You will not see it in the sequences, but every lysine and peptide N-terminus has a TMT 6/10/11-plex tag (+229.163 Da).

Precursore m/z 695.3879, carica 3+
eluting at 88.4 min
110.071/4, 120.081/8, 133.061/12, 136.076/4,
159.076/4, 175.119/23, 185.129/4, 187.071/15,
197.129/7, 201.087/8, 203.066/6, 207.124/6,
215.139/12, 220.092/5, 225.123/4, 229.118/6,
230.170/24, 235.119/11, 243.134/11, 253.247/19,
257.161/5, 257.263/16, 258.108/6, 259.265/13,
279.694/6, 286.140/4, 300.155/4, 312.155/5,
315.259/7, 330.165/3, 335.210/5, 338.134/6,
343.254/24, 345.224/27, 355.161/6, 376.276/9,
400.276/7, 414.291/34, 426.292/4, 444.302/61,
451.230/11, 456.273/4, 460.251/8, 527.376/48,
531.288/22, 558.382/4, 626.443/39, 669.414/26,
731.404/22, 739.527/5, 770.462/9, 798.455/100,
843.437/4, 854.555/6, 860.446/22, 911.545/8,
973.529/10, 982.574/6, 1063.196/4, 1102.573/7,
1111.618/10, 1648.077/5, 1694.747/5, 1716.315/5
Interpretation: LTPQELAEIESLADAVR - confident
Elemental formula: C88[13C]4H155N22[15N]O31; Share of listed intensity explained: 61%; Bonds covered: 13 of 16; Protein: NADP-dependent oxidoreductase domain-containing protein (KIW84_035722, A0A9D5B728); Location: 299-315; Taxon: Pisum sativum; Neutral mass: 2083.142 Da
Annotated peaks:
110.071/4 = unassigned, 120.081/8 = unassigned, 133.061/12 = unassigned, 136.076/4 = unassigned,
159.076/4 = internal AD-CO, 175.119/23 = y1, 185.129/4 = internal LA, 187.071/15 = internal AD,
197.129/7 = unassigned, 201.087/8 = internal AE, 203.066/6 = unassigned, 207.124/6 = unassigned,
215.139/12 = internal EL-CO, 220.092/5 = unassigned, 225.123/4 = internal EL-H2O, 229.118/6 = unassigned,
230.170/24 = intact tag, 235.119/11 = unassigned, 243.134/11 = internal EL, 253.247/19 = unassigned,
257.161/5 = y2-NH3, 257.263/16 = unassigned, 258.108/6 = internal QE, 259.265/13 = unassigned,
279.694/6 = unassigned, 286.140/4 = internal DAV, 300.155/4 = internal LAD, 312.155/5 = internal IES-H2O,
315.259/7 = a1, 330.165/3 = internal IES, 335.210/5 = unassigned, 338.134/6 = unassigned,
343.254/24 = b1, 345.224/27 = y3, 355.161/6 = internal PQE, 376.276/9 = unassigned,
400.276/7 = unassigned, 414.291/34 = unassigned, 426.292/4 = b2-H2O, 444.302/61 = b2,
451.230/11 = unassigned, 456.273/4 = unassigned, 460.251/8 = y4, 527.376/48 = unassigned,
531.288/22 = y5, 558.382/4 = unassigned, 626.443/39 = unassigned, 669.414/26 = b4,
731.404/22 = y7, 739.527/5 = unassigned, 770.462/9 = a5, 798.455/100 = b5,
843.437/4 = unassigned, 854.555/6 = unassigned, 860.446/22 = y8, 911.545/8 = b6,
973.529/10 = y9, 982.574/6 = b7, 1063.196/4 = unassigned, 1102.573/7 = y10,
1111.618/10 = b8, 1648.077/5 = unassigned, 1694.747/5 = unassigned, 1716.315/5 = unassigned

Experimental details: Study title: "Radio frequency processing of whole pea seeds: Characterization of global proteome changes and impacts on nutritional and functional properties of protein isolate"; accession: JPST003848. Taxon: Lathyrus oleraceus subsp. oleraceus. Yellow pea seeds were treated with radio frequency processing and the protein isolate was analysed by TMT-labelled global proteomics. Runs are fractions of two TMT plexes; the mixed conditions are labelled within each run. Experimental condition: material: seed protein isolate. Protein digestion was performed with trypsin. The instrument in this experiment was Q Exactive.